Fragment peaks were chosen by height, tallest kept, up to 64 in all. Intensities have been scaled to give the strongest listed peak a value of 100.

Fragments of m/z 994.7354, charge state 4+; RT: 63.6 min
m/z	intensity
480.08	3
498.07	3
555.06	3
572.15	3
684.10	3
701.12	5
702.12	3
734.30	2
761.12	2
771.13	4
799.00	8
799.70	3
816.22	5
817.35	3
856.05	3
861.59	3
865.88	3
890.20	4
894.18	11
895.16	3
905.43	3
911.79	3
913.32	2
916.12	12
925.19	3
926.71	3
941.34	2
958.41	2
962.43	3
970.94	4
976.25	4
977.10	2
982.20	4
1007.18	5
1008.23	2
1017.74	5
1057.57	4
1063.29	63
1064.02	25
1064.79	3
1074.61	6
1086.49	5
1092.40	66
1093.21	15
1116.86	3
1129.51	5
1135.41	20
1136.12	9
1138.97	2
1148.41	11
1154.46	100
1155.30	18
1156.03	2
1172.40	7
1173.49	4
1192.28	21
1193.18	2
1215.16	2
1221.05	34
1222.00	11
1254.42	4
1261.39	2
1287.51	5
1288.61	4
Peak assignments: {"y19++": 1017.74, "y20++ +N": 1074.61, "y30+++": 1063.29, "y31+++ +S": 1092.40, "y32+++ +E": 1135.41, "y33+++ +G": 1154.46, "y34+++ +L": 1192.28, "y35+++ +S": 1221.05, "y33-H2O+++": 1148.41}
Possible peptides:
1. EWSLGESPAGGEEQDKQNANSQLSTLFVEKPQTGSVK (0.90)
Modified residues: none
Elemental formula: C170H267N47O63
Calculated monoisotopic mass: 3974.9134 Da
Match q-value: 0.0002
Residues whose order the peaks leave open: E1-W2, P8-Q17, A19-K37

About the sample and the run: Digestion of the proteins employed trypsin. The peptide ions were fragmented by CID. Low-resolution MS/MS; allow 0.5 m/z on fragment masses.